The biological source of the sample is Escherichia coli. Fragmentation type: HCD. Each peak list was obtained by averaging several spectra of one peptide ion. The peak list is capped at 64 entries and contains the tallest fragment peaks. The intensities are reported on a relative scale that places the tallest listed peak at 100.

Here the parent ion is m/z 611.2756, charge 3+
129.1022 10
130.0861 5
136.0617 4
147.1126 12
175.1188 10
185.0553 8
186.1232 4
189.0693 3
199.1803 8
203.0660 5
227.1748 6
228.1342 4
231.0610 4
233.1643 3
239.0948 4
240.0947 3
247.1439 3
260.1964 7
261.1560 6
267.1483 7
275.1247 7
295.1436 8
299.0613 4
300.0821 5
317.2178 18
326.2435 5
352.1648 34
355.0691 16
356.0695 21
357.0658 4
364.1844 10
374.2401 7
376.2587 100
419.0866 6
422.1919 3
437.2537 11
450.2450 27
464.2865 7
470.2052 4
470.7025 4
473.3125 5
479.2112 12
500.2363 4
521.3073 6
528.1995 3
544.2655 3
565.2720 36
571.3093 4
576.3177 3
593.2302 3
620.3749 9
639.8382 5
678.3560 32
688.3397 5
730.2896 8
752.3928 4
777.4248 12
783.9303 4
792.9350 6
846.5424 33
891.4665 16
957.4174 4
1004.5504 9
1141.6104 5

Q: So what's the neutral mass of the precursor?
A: 1830.805 Da, the result of (m/z minus 1.00728) times 3.

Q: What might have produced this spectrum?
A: DDSGVHH(+79.97)LNVLDFQR (prob. 0.98)

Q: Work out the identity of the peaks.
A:
| m/z | ion |
|---|---|
| 175.1188 | y1 |
| 450.2450 | y3 |
| 565.2720 | y4 |
| 678.3560 | y5 |
| 777.4248 | y6 |
| 891.4665 | y7 |
| 1004.5504 | y8 |
| 231.0610 | b2 |
| 528.1995 | b9(2+) |
| 300.0821 | b3-18 |
| 593.2302 | b6-18 |
| 203.0660 | a2 |

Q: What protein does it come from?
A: 1,4-dihydroxy-2-naphthoyl-CoA synthase (menB, P0ABU0), residues 99 to 113.

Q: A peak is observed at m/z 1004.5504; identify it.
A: The peak at m/z 1004.5504 belongs to y8, i.e. the last 8 residues (LNVLDFQR), charge 1+.

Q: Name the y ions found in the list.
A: y1, y3, y4, y5, y6, y7 and y8.